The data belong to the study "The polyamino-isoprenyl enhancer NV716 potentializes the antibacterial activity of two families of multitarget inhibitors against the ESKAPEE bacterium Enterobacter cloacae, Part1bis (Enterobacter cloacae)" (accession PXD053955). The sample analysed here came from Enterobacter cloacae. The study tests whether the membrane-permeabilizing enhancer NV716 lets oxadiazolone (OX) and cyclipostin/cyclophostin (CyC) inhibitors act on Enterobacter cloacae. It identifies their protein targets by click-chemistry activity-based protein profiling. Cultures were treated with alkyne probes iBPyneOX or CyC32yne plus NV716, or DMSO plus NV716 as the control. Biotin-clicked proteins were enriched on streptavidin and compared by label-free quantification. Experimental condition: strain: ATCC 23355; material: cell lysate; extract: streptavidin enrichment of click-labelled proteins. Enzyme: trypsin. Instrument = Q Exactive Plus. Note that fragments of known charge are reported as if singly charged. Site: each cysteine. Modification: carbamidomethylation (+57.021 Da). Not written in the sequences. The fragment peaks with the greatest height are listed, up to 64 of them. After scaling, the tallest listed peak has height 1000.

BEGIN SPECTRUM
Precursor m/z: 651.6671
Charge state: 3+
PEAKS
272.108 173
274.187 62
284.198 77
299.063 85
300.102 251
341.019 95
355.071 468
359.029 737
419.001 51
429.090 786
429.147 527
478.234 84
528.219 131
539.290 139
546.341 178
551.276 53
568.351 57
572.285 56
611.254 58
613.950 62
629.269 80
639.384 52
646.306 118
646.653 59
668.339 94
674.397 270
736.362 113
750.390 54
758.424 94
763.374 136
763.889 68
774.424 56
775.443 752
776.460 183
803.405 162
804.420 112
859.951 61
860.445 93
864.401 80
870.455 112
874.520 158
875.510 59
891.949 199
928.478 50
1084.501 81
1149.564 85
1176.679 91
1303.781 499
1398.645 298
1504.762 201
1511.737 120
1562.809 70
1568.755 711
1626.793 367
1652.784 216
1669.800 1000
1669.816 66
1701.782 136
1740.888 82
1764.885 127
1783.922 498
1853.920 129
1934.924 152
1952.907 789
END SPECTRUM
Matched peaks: no ion series assigned
Match: none found